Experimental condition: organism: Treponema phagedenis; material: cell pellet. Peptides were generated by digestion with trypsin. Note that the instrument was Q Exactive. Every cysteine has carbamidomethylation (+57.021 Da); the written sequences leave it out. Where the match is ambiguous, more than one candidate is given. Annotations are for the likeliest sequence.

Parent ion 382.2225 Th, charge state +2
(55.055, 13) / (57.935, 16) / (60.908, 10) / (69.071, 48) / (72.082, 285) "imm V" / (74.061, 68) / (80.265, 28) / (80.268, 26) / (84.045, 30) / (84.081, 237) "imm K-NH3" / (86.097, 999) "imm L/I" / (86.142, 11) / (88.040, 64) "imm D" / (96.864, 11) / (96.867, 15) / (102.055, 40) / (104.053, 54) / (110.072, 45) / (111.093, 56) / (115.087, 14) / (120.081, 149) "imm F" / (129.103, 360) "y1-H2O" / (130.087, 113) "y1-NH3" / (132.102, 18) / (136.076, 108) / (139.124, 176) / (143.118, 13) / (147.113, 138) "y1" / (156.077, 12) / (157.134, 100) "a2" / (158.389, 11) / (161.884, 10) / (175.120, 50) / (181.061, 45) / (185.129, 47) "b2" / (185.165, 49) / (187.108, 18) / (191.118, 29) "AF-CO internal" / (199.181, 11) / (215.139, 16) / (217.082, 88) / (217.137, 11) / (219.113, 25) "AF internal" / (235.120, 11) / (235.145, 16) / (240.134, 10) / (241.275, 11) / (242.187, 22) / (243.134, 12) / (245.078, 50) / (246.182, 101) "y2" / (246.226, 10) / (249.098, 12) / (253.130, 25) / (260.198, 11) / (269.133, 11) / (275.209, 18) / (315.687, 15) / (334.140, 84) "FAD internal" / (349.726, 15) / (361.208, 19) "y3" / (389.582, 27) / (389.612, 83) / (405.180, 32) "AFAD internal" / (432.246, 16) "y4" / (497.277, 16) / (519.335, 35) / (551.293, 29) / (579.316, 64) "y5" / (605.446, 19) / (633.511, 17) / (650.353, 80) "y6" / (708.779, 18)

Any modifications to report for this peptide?
The answer is no.

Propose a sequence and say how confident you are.
#1 IAFADVK, 99%

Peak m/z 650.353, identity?
For m/z 650.353, the assignment is y6: the last 6 residues (AFADVK), charge 1+.